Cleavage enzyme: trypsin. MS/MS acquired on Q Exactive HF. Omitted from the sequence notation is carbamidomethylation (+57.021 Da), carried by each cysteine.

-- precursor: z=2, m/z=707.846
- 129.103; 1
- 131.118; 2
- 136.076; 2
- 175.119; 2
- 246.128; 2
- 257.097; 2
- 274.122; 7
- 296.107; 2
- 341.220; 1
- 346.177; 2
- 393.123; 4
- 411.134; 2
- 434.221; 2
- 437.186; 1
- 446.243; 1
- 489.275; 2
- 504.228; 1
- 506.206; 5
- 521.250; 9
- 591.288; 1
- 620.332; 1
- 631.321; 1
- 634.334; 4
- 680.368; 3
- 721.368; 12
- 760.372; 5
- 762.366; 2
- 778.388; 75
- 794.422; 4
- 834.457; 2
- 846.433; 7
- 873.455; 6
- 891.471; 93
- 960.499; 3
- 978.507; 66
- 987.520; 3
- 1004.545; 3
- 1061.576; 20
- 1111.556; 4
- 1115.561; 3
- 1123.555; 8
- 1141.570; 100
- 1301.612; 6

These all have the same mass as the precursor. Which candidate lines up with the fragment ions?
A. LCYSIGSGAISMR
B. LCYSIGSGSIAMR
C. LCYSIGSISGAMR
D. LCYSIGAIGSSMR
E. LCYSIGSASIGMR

(C)
A count of matched b and y ions gives 11 for A, 11 for B, 13 for C, 10 for D and 11 for E.

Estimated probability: 0.99
Peak assignments: y11 at 1141.570, y9 at 891.471, y8 at 778.388, y10 at 978.507, y7 at 721.368, y5 at 521.250, y11-H2O at 1123.555, b2 at 274.122, y9-H2O at 873.455, y12 at 1301.612, y8-H2O at 760.372, b4-H2O at 506.206, y6 at 634.334, internal-CYS-H2O at 393.123, y10-H2O at 960.499, immonium Y at 136.076, y4 at 434.221, internal-CYS at 411.134, y1 at 175.119, a2 at 246.128, b3 at 437.186, y9^2 at 446.243, y5-NH3 at 504.228